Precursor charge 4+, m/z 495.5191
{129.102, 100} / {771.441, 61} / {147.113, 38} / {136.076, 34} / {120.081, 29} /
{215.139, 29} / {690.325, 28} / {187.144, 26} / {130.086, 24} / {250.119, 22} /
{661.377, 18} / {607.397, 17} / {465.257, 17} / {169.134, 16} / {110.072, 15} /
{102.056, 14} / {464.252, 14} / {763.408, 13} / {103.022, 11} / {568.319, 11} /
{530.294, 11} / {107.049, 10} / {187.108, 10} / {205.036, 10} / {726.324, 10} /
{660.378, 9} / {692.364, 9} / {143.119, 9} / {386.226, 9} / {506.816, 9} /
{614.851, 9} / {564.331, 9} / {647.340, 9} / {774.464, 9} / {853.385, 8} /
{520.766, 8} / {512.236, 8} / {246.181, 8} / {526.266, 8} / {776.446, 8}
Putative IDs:
  NYIRTCTDIKPEWLVK	fairly high, 90%
Modifications: none
Mass error: +6.4 ppm
Protein match: ATP-dependent RNA helicase DHX15 (Dhx15, O35286)
Location: 745-760
Taxon: Mus musculus
Measured neutral mass: 1978.047 Da
Fragment annotation: y1 147.113; y2 246.181; y6 771.441; y6 2+ 386.226; y8 2+ 506.816; y9 2+ 564.331; y10 2+ 614.851; y13 3+ 530.294; y1-H2O 129.102; y1-NH3 130.086; a2 250.119; internal PEWL 526.266; imm. E 102.056; imm. Y 136.076

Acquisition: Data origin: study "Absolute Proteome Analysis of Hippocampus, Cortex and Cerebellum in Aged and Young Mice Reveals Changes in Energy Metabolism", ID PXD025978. The sample derives from Mus musculus. Experimental condition: strain: C57BL/10J; extract: SDS lysate, MED FASP LysC and trypsin digest. Cleaved with trypsin. Mass spectrometer: Q Exactive HF. Fragmentation method: HCD.